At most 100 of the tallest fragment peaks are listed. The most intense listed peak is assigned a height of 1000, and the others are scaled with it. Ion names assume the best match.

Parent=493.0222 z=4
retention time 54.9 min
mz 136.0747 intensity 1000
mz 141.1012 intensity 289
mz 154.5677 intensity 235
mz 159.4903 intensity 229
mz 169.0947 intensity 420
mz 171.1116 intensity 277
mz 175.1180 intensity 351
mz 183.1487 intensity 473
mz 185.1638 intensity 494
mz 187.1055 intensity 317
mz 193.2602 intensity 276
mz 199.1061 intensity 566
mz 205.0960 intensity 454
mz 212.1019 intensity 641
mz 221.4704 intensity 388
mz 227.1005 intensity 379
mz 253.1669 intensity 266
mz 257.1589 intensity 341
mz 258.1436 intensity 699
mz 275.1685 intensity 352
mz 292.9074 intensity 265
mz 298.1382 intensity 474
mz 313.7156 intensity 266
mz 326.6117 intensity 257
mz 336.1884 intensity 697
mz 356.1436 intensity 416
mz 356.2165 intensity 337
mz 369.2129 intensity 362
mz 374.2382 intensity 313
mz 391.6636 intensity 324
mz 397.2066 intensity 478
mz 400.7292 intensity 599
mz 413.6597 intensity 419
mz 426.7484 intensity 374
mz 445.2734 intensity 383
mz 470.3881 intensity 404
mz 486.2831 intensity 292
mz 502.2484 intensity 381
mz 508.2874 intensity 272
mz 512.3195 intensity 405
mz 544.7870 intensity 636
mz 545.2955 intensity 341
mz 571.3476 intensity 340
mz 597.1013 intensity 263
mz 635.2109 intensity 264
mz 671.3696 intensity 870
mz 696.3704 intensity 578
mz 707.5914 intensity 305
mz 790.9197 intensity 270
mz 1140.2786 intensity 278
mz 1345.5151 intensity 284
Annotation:
b2-NH3 253.17
y2-H2O 257.16
y2-NH3 258.14
y2 275.17
internal PEA 298.14
y6^2 336.19
b6-H2O^2 369.21
y3 374.24
internal DAPL 397.21
y4 445.27
b4 512.32
b9^2 544.79
y6 671.37
Match: LRIEKDFDAPLPEAVQK
Estimated confidence: 0.90
PTMs: none
Backbone bonds with an ion: 6 of 16
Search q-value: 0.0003
Protein match: Prevent-host-death family protein (NITMOv2_2773, A0A0K2GEZ0)
Position in protein: 60-76
Observed mass: 1968.060 Da

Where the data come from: Derived from Nitrospira moscoviensis. The sample: run type: fraction series; strain: M-1; genome: NZ_CP011801.1; material: cells; medium: NOB mineral salts medium with nitrite; setting: membrane bioreactor, steady state; extract: soluble protein fraction, high pH reversed-phase fractionated; fraction: high pH fraction 4. The proteins were cleaved with trypsin. The mass spectrometer was Q Exactive.